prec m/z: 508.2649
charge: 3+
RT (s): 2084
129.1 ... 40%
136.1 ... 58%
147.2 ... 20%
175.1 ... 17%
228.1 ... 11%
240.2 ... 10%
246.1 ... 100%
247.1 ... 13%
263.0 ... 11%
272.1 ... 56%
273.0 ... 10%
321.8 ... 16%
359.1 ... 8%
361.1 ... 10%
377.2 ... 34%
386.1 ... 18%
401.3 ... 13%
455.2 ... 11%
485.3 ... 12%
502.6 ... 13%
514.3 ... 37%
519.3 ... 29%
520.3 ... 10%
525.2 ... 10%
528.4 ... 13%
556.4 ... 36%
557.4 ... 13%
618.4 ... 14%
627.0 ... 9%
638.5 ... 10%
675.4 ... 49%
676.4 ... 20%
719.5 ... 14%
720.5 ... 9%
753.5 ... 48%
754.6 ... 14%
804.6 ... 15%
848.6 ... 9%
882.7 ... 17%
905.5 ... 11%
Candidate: TRVQAYEGVC(+57.02)IAR - 99%
Modifications: carbamidomethylation on C10; Precursor mass error: +0.4 ppm; Intensity explained: 50%; Backbone bonds with an ion: 9 of 12; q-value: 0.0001; From protein: Large ribosomal subunit protein bL19 (rplS, A9W963); Residues: 40-52; Species: Methylorubrum extorquens; Neutral mass: 1521.773 Da
Annotated peaks:
136.1	imm(Y)
175.1	y1
240.2	b2-H2O
246.1	y2
359.1	y3
485.3	b4
519.3	y4
520.3	y4 isotope
528.4	a5
556.4	b5
557.4	b5 isotope
618.4	y5
675.4	y6
676.4	y6 isotope
719.5	b6
804.6	y7
848.6	b7
905.5	b8

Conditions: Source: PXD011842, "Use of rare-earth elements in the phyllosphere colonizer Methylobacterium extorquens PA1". This sample is of Methylorubrum extorquens PA1 origin. Sample details: strain: PA1; material: bacterial cells; setting: in planta (Arabidopsis thaliana phyllosphere). Proteins were subjected to digestion with trypsin. Acquisition details: instrument Orbitrap Fusion, fragmentation HCD. The fragment scans are low resolution (about ±0.5 m/z).